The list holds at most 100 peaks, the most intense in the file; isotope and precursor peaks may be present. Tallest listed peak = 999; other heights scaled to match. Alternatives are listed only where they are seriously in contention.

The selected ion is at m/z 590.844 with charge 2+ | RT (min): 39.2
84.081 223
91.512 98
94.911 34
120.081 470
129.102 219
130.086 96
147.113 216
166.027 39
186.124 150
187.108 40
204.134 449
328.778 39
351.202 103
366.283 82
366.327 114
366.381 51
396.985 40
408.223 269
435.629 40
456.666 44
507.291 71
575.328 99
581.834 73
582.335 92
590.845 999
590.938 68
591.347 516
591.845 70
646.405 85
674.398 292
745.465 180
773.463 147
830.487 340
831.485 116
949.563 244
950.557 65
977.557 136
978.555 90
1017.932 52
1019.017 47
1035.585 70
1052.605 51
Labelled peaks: y1+ +K = 147.113 | y2+ +G = 204.134 | y3+ +F = 351.202 | y4+ +G = 408.223 | y5+ +V = 507.291 | b5+ = 575.328 | b6+ +V = 674.398 | b7+ +V = 773.463 | b8+ +G = 830.487 | b9+ +F = 977.557 | y1-H2O+ = 129.102 | y1-NH3+ = 130.086 | y2-H2O+ = 186.124 | y2-NH3+ = 187.108 | a6+ = 646.405 | a9+ = 949.563 | prec-H2O++ = 581.834 | prec-NH3++ = 582.335 | prec++ = 590.845 | immonium K-NH3 = 84.081 | immonium F = 120.081 | prec++ 13C = 591.347 | prec++ 13C2 = 591.845 | b8+ 13C = 831.485 | b9+ 13C = 978.555
Possible identities:
- RFVTAVVGFGK [very high]
Modified residues: none; Monoisotopic mass: 1179.6764 Da; Explained intensity: 83%; Backbone bonds with an ion: 6 of 10; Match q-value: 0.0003; From protein: Small ribosomal subunit protein eS30z/eS30y/eS30x (RPS30A, P49689)

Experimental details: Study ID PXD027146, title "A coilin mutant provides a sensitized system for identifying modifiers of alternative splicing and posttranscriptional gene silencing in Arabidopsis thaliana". Organism: Arabidopsis thaliana. Sample details: strain: Col-0; material: seedlings; time: 2 weeks old. Enzyme used for proteolysis: trypsin. The instrument in this experiment was Q Exactive; ions were fragmented by HCD.